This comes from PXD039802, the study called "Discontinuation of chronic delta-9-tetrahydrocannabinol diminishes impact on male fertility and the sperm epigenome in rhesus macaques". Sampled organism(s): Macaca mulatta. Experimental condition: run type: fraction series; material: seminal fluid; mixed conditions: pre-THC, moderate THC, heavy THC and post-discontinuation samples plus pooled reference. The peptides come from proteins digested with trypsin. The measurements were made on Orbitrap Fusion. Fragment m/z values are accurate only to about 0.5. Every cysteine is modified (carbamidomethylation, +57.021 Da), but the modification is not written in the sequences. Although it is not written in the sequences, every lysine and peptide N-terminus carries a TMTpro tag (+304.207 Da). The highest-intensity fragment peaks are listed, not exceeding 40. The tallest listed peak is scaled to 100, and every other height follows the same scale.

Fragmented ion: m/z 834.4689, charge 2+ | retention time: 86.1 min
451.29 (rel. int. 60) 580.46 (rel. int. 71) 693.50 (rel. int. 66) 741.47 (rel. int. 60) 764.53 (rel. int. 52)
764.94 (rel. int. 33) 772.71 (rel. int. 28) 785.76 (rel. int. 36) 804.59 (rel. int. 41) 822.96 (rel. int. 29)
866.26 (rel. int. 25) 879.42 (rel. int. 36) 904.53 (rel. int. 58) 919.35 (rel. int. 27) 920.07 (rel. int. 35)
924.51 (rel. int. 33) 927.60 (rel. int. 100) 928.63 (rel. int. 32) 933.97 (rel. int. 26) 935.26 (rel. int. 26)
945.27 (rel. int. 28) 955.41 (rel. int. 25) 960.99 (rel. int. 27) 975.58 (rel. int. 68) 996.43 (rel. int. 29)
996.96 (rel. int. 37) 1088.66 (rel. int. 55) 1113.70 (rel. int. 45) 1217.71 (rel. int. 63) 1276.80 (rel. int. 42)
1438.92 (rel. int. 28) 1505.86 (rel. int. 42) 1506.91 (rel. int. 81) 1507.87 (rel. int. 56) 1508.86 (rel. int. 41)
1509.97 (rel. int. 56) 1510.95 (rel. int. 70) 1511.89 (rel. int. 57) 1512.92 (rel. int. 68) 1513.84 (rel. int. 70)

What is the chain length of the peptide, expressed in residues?
Residues: 8.

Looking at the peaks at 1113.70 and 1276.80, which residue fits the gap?
The gap comes to 163.10. The residue that fits is tyrosine (Y), residue mass 163.06.

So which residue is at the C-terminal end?
K (lysine).

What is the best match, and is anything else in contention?
SYWYALEK
Match confidence: firm, 99%
Next best: none

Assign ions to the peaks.
y1: 451.29
y2: 580.46
y3: 693.50
b3: 741.47
y4: 764.53
b4: 904.53
y5: 927.60
y5 iso1: 928.63
b5: 975.58
b6: 1088.66
y6: 1113.70
b7: 1217.71
y7: 1276.80